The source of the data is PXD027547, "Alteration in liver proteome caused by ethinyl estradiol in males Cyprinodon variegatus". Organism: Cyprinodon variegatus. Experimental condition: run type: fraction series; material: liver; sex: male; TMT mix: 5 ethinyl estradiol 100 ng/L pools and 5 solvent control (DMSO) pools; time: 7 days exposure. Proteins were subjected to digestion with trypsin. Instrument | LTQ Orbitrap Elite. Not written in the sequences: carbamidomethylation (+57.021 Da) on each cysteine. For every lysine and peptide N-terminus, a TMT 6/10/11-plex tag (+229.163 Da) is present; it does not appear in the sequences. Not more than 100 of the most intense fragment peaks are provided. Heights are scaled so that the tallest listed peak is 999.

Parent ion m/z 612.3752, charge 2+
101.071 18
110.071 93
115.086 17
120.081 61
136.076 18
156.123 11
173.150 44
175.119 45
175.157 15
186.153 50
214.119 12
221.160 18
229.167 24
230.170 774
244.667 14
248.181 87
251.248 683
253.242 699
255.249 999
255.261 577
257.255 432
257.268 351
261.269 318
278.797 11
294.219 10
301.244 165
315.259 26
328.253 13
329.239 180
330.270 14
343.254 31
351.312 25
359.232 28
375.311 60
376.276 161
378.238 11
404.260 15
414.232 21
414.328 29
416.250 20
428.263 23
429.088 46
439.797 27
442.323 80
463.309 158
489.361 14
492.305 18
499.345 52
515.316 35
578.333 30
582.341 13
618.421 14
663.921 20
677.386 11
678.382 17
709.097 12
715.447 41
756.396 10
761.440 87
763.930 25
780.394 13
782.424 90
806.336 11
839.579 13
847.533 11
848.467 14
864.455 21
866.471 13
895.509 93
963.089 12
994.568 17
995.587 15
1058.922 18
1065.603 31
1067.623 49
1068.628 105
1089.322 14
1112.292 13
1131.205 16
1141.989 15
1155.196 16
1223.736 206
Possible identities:
1. VLGFDSK	98%
Modified residues: only the fixed ones
Chemical formula: C51[13C]8H96N10[15N]2O15
Mass error: +2.6 ppm
Share of listed intensity explained: 28%
Backbone bonds with an ion: 6 of 6
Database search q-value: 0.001
Organism: Cyprinodon variegatus
Order taken from the database: none
Fragment ions:
* 376.276 = y_1
* 463.309 = y_2
* 578.333 = y_3
* 782.424 = y_5
* 895.509 = y_6
* 329.239 = b_1
* 442.323 = b_2
* 499.345 = b_3
* 761.440 = b_5
* 848.467 = b_6
* 301.244 = a_1
* 414.328 = a_2
* 1223.736 = precursor
* 120.081 = immonium F
* 230.170 = whole tag